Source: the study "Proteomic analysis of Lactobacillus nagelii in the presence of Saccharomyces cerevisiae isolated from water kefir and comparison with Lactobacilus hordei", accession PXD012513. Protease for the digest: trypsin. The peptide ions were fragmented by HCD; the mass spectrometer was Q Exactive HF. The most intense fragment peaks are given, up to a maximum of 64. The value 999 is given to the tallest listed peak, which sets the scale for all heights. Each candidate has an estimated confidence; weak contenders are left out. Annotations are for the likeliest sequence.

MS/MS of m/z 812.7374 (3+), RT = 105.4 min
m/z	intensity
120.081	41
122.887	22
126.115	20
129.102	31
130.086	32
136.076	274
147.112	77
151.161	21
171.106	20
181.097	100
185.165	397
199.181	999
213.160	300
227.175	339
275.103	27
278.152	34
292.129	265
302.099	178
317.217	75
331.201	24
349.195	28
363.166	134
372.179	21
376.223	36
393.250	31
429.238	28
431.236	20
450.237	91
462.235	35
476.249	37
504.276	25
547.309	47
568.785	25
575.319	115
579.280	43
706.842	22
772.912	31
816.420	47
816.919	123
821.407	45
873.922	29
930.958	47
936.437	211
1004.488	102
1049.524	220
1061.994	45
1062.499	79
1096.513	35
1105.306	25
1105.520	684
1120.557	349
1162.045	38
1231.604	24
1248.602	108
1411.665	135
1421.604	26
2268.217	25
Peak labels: Imm-F (120.081), y_1-H2O (129.102), y_1-NH3 (130.086), y_1 (147.112), a_2 (199.181), b_2 (227.175), y_3 (317.217), int. ELE (372.179), b_4 (429.238), y_5 (547.309), y_13^2 (772.912), y_14^2 (816.420), y_15^2 (873.922), y_16^2 (930.958), b_16-H2O^2 (936.437), y_17^2 (1004.488), y_18^2 (1061.994), y_18^2 M+1 (1062.499), y_19-H2O^2 (1096.513), y_19^2 (1105.520), y_20^2 (1162.045)
Candidate: LISDFNDSPMRELEIETEGLK - firm, 99%
Modified residues: none; Calculated mass: 2435.1890 Da; Mass error: +0.6 ppm; Matched intensity: 47%; Bond coverage: 11 of 20; From protein: Biotin carboxyl carrier protein of acetyl-CoA carboxylase (BSQ49_03620, A0A3Q8CBQ7); Protein positions: 9-29; Neutral mass: 2435.190 Da; Order not shown by the fragments: P9-E16, T17-E18, G19-L20